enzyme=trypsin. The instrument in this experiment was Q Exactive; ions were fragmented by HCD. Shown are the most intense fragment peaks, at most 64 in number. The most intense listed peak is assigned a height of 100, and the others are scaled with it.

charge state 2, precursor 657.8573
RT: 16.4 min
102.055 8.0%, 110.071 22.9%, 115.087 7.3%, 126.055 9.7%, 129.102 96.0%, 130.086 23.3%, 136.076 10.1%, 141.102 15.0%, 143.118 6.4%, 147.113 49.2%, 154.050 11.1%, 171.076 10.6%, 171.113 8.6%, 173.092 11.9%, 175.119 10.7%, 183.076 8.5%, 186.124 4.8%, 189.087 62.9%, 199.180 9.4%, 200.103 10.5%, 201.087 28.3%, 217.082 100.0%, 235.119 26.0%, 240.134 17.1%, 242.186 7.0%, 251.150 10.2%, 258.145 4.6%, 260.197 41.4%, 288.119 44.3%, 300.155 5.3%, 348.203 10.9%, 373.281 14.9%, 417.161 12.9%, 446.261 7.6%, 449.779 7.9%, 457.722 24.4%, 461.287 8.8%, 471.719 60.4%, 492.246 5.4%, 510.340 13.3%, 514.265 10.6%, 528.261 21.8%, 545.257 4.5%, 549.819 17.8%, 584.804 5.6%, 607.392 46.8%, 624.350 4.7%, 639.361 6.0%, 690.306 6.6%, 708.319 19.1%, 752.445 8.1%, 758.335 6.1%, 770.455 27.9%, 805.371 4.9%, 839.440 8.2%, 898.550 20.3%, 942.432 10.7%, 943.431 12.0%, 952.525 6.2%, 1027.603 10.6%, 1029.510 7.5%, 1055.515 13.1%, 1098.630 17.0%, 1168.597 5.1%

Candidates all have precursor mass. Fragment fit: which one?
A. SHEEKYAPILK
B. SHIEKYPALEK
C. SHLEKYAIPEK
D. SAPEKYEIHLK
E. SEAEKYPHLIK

The answer is SEAEKYPHLIK, option E.

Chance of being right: 0.99
Fragment ions: b2+ at 217.082, y1-H2O+ at 129.102, a2+ at 189.087, b8++ at 471.719, y1+ at 147.113, y5+ at 607.392, b3+ at 288.119, y2+ at 260.197, internal-EA at 201.087, y6+ at 770.455, internal-PH at 235.119, y1-NH3+ at 130.086, imm H at 110.071, b9++ at 528.261, y7+ at 898.550, b6+ at 708.319, y9++ at 549.819, internal-EK-H2O at 240.134, y9+ at 1098.630, y3+ at 373.281, y4+ at 510.340, b9+ at 1055.515, b4+ at 417.161, b8+ iso1 at 943.431, internal-EA-CO at 173.092, internal-PHL at 348.203, b8+ at 942.432, internal-HL at 251.150, imm Y at 136.076, internal-PHLI at 461.287, internal-EA-H2O at 183.076, imm E at 102.055, y7++ at 449.779, y2-H2O+ at 242.186, b6-H2O+ at 690.306, b10++ at 584.804, internal-AEKY at 492.246, b10+ at 1168.597, b7+ at 805.371, internal-EK at 258.145, b5+ at 545.257